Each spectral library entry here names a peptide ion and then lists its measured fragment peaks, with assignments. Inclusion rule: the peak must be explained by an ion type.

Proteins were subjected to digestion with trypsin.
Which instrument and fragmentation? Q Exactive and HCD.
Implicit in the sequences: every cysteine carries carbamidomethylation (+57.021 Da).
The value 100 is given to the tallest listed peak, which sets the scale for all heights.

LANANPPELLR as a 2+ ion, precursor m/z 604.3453
[
* 157.134,10 a2+
* 158.092,8 y1-NH3+
* 175.119,18 y1+
* 185.128,14 b2+
* 186.087,21 int(AN)
* 212.103,5 int(NP)
* 257.123,5 int(ANA)
* 299.171,15 b3+
* 300.129,5 int(NAN)
* 362.720,15 y6++
* 370.207,8 b4+
* 401.287,5 y3+
* 627.380,17 y5+
* 707.405,6 y6-NH3+
* 724.434,100 y6+
* 838.477,25 y7+
* 909.514,10 y8+
* 1023.556,10 y9+
]
Certainty: 99%

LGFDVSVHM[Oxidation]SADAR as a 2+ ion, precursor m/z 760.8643
[
* 110.071,9 imm(H)
* 120.081,27 imm(F)
* 171.112,9 b2+
* 175.119,56 y1+
* 246.156,100 y2+
* 263.102,9 int(FD)
* 320.125,24 int(GFD)
* 370.177,10 y7-CH4SO++
* 402.176,7 y7++
* 433.211,29 b4+
* 519.252,13 y5+
* 602.281,20 y11++
* 666.288,11 y6+
* 704.324,9 y13++
* 728.865,19 p-CH4SO++
* 739.347,45 y7-CH4SO+
* 803.351,20 y7+
* 838.416,15 y8-CH4SO+
* 925.446,50 y9-CH4SO+
* 989.453,19 y9+
* 1024.519,9 y10-CH4SO+
* 1211.572,10 b12-CH4SO+
]
Certainty: 99%

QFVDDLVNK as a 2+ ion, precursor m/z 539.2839
[
* 120.081,65 imm(F)
* 129.102,62 y1-H2O+
* 130.086,20 y1-NH3+
* 147.113,31 y1+
* 215.102,12 int(VD)
* 244.129,21 y2-NH3+
* 248.139,33 a2+
* 258.123,26 b2-H2O+
* 261.155,100 y2+
* 330.128,27 int(VDD)
* 344.144,29 int(DDL)
* 358.175,16 b3-NH3+
* 360.224,26 y3+
* 443.213,18 int(VDDL)
* 473.306,23 y4+
* 530.274,20 p-H2O++
* 587.245,53 b5-H2O+
* 588.332,24 y5+
* 700.328,38 b6-H2O+
* 703.360,60 y6+
* 799.393,13 b7-H2O+
* 802.431,29 y7+
]
Certainty: 99%

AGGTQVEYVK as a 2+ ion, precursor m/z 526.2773
[
* 129.066,67 b2+
* 129.102,47 y1-H2O+
* 130.086,54 y1-NH3+
* 131.081,23 int(GT-CO)
* 136.075,31 imm(Y)
* 141.066,23 int(GT-H2O)
* 147.113,100 y1+
* 159.076,18 int(GT)
* 186.087,30 b3+
* 198.087,21 int(GGT-H2O)
* 201.123,58 int(VE-CO)
* 212.103,17 int(TQ-H2O)
* 216.097,16 int(GGT)
* 229.118,32 int(VE)
* 230.113,20 int(TQ)
* 246.181,39 y2+
* 269.124,36 b4-H2O+
* 287.133,16 b4+
* 374.208,15 y6-H2O++
* 392.181,29 int(VEY)
* 409.244,47 y3+
* 453.239,28 y8-H2O++
* 481.749,17 y9-H2O++
* 538.286,55 y4+
* 637.354,87 y5+
* 748.388,39 y6-NH3+
* 765.413,41 y6+
* 923.481,18 y8+
* 980.496,23 y9+
]
Certainty: 99%

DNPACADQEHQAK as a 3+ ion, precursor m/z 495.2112
[
* 110.072,82 imm(H)
* 129.102,97 y1-H2O+
* 130.086,43 y1-NH3+
* 133.043,50 imm(C(cam))
* 147.112,59 y1+
* 202.082,47 a2+
* 212.066,41 b2-H2O+
* 213.050,93 b2-NH3+
* 218.149,39 y2+
* 230.077,100 b2+
* 329.128,42 int(PAC)
* 346.207,31 y3+
* 362.175,29 y6-NH3++
* 418.855,33 y11+++
* 483.267,63 y4+
* 515.190,27 int(PACAD)
* 543.735,58 y9++
* 579.253,51 y10++
* 627.777,27 y11++
* 855.395,50 y7+
* 926.430,62 y8+
* 1086.461,37 y9+
]
Certainty: 99%